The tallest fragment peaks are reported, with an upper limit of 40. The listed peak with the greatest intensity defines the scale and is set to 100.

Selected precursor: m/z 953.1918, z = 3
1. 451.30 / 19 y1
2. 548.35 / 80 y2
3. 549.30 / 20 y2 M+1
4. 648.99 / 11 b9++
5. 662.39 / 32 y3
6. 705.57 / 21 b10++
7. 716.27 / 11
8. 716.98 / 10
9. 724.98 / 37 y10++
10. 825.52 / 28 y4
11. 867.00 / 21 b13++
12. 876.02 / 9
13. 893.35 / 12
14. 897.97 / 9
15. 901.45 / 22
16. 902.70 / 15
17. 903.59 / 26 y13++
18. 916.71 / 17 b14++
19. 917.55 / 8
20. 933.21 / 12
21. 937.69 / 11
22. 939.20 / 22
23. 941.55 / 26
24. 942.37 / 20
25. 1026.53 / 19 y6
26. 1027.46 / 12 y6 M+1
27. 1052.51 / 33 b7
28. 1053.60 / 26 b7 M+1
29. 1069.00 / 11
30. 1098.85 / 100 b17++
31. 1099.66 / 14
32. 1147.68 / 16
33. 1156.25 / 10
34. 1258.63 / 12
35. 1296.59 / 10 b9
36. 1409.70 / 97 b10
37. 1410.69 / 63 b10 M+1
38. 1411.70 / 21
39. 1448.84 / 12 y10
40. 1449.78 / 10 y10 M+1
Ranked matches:
1. (tmtpro)-EGFDALDPFIPILVSNYNPK(tmtpro)	99%
Modified residues: a TMTpro tag on the N-terminus and a TMTpro tag on K20
Mass error: -0.8 ppm
Bond coverage: 9 of 19
Source protein: Small ribosomal subunit protein mS29 (DAP3, P51398)
Protein positions: 332-351
Species: Homo sapiens
Neutral mass: 2856.554 Da

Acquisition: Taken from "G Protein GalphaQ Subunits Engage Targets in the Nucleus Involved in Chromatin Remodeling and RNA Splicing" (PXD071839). Sample: Homo sapiens. The sample: strain: HEK293A; material: cells; extract: streptavidin pulldown of biotinylated proteins; multiplexed conditions: Galphaq(Q209L)-TurboID, Galphaq(wild type)-TurboID, TurboID-CaaX control. The digest was prepared with trypsin. Fragmentation was carried out by CID, with Orbitrap Fusion as the instrument. Fragment masses are of low resolution, good to about 0.5 m/z.